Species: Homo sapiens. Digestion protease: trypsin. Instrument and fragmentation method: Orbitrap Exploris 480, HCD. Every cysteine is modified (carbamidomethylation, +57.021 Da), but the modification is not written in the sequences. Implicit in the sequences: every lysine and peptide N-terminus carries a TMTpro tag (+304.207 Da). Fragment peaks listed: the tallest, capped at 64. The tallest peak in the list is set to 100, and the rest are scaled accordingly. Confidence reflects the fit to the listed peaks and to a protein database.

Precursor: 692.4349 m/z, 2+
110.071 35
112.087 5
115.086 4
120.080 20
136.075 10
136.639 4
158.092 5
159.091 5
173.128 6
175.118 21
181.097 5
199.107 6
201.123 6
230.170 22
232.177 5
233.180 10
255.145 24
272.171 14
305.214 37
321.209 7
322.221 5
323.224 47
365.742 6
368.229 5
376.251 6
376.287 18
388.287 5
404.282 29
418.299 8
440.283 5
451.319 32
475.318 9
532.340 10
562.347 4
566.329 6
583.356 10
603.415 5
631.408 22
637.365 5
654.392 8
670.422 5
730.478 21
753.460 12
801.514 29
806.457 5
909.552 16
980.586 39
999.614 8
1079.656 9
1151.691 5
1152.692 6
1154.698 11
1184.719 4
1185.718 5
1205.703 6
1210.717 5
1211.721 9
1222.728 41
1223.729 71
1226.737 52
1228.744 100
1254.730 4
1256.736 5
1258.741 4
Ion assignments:
ion	m/z
y1 +R	175.118
y2 +P	272.171
y5 +PTL	583.356
y6 +A	654.392
y7 +V	753.460
y9 +GV	909.552
y10 +A	980.586
b1 +V	404.282
b2 +A	475.318
b3 +G	532.340
b4 +V	631.408
b5 +V	730.478
b6 +A	801.514
b8 +PT	999.614
y1-NH3	158.092
y2-NH3	255.145
y3-NH3	368.229
y5-NH3	566.329
y6-NH3	637.365
a1	376.287
a4	603.415
Imm-R-NH3	112.087
cleaved tag	305.214
Top hit: VAGVVAPTLPR
Estimated probability: 0.99
Modifications: only the fixed ones
Theoretical neutral mass: 1382.8570 Da
Error: -1.3 ppm
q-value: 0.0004
Order not fixed by the main ion series: P7-T8